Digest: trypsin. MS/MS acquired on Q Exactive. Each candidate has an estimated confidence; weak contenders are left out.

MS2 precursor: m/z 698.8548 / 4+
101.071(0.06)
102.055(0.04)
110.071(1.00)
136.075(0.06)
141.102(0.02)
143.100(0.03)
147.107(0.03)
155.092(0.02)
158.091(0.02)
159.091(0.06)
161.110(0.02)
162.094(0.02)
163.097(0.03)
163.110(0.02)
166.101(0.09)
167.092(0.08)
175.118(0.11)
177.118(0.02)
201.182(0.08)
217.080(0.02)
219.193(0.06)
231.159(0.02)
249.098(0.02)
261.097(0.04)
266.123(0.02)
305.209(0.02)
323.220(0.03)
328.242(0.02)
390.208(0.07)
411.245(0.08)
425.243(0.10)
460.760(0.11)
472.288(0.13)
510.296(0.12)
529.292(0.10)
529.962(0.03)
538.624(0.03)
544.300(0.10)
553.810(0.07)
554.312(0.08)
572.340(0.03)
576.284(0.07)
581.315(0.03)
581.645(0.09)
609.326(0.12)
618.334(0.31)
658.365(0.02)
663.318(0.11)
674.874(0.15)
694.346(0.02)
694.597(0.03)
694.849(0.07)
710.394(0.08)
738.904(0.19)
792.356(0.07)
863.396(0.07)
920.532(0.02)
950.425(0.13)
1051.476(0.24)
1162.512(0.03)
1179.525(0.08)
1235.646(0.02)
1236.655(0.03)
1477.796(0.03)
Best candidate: [iTRAQ8plex]-RQPYAVSELAGHQTSAESWGTGR
Confidence: 0.99
PTMs: an iTRAQ 8-plex tag on the N-terminus
Elemental formula: C113[13C]7H186N37[15N]O39
Monoisotopic mass: 2791.3945 Da
Mass error: -1.6 ppm
Explained intensity: 77%
Bonds covered: 18 of 22
Observed mass: 2791.390 Da
Ions assigned:
mz,ion
101.071,Q immonium
102.055,E immonium
110.071,H immonium
136.075,Y immonium
158.091,y1-NH3
159.091,W immonium
175.118,y1
217.080,int. SE
231.159,b1++
266.123,int. HQ
305.209,intact tag
390.208,y4
425.243,b4++
460.760,b5++
510.296,b6++
538.624,b12+++
553.810,b7++
554.312,b7++ iso1
572.340,b2-NH3
576.284,y5
581.315,b13+++
609.326,b8-H2O++
618.334,b8++
663.318,y6
674.874,b9++
694.346,p-H2O++++
694.597,p-NH3++++
694.849,p-NH3++++ iso1
710.394,b10++
738.904,b11++
792.356,y7
863.396,y8
920.532,b5
950.425,y9
1051.476,y10
1162.512,y11-NH3
1179.525,y11
1235.646,b8
1236.655,b8 iso1